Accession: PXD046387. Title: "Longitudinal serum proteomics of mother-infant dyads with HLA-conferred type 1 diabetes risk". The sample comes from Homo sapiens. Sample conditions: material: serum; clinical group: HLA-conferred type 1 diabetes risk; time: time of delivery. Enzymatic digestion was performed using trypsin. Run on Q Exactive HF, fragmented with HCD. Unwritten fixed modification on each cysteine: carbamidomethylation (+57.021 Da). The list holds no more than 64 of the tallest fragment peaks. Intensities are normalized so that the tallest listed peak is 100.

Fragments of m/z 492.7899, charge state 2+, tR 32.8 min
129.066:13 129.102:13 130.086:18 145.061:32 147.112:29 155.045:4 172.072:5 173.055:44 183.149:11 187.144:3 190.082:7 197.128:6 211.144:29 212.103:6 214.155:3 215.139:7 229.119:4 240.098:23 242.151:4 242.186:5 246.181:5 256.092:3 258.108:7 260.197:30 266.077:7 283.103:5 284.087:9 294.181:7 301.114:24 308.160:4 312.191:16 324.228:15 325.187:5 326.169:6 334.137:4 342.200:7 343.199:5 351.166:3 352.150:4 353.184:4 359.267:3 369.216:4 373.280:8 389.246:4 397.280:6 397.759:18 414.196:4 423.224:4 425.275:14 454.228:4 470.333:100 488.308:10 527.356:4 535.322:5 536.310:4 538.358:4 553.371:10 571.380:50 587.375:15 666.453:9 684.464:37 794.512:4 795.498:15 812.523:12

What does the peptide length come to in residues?
8 residues long.

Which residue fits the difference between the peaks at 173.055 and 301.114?
Peak-to-peak difference 128.059; matches glutamine (Q), residue mass 128.059.

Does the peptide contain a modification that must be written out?
Yes, specifically carbamylation on the N-terminus.

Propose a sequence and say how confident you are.
[Carbamyl]-EQLTPLIK
Confidence in the match: highly likely, 90%
Other contenders: none

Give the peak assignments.
129.102,y(1)-18
130.086,y(1)-17
145.061,a(1)
147.112,y(1)
173.055,b(1)
183.149,int PL-28
187.144,int LT-28
197.128,int LT-18
211.144,int PL
214.155,int QL-28
215.139,int LT
242.151,int QL
242.186,y(2)-18
260.197,y(2)
283.103,b(2)-18
284.087,b(2)-17
294.181,int LTP-18
301.114,b(2)
312.191,int LTP
324.228,int PLI
325.187,int QLT-18
343.199,int QLT
373.280,y(3)
397.759,y(7)-18^2+
414.196,b(3)
425.275,int LTPL
470.333,y(4)
553.371,y(5)-18
571.380,y(5)
666.453,y(6)-18
684.464,y(6)
794.512,y(7)-18
795.498,y(7)-17
812.523,y(7)

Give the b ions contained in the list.
b1, b2 and b3.

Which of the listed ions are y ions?
y1, y2, y3, y4, y5, y6 and y7.

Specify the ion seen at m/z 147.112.
The peak at m/z 147.112 comes from y(1), that is, the last residue (K), charge 1+.